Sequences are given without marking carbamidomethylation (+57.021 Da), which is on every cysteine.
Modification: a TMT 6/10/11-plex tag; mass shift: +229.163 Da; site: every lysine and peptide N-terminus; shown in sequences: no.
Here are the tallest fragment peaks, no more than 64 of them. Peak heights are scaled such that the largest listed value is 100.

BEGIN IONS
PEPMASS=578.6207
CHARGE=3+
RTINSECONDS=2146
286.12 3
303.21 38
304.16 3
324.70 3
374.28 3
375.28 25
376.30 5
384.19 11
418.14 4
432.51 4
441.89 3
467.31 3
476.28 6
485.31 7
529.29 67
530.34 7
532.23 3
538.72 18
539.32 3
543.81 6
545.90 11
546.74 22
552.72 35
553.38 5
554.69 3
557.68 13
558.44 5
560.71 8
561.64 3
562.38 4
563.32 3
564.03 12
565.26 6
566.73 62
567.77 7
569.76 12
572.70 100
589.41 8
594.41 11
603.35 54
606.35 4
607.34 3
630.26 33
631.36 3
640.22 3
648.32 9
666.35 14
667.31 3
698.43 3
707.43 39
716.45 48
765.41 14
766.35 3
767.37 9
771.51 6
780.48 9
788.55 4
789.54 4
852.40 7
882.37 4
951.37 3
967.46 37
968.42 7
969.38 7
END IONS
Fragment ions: 286.12 -> y2-NH3; 303.21 -> y2; 375.28 -> y6-H2O 2+; 384.19 -> y6 2+; 418.14 -> b2; 441.89 -> y7 2+; 485.31 -> y8 2+; 529.29 -> y4; 530.34 -> y4 iso1; 552.72 -> b8 2+; 572.70 -> prec-H2O 3+; 594.41 -> b9-H2O 2+; 603.35 -> b9 2+; 630.26 -> y5; 631.36 -> y5 iso1; 648.32 -> b4-H2O; 666.35 -> b4; 667.31 -> b4 iso1; 707.43 -> b11-H2O 2+; 716.45 -> b11 2+; 765.41 -> b5; 766.35 -> b5 iso1; 767.37 -> y6; 780.48 -> b12 2+; 852.40 -> b6; 882.37 -> y7; 967.46 -> b7; 968.42 -> b7 iso1; 969.38 -> y8
Peptide matches: {"GMFTVSDHTPEQR": "confident, 99%"}
Formula: C71[13C]4H117N20[15N]O24S; Bond coverage: 9 of 12; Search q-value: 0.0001; Protein match: Pericentrin (PCNT, O95613); Order not fixed by the main ion series: G1-M2, F3-T4, P10-E11

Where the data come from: The analysed material came from Homo sapiens. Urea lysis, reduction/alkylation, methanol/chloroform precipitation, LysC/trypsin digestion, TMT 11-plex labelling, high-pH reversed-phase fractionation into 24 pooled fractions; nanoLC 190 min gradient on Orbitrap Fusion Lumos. The sample: run type: fraction series; strain: Jurkat; material: cells; health: T-cell acute lymphoblastic leukemia cell line; time: 4 hours; tmt channels: vehicle (DMSO) x3, ALV1 1 µM, ALV2 1 µM; fraction: 6. The digest was prepared with trypsin. Acquisition: CID on Orbitrap Fusion Lumos. Fragment tolerance: 0.5 m/z.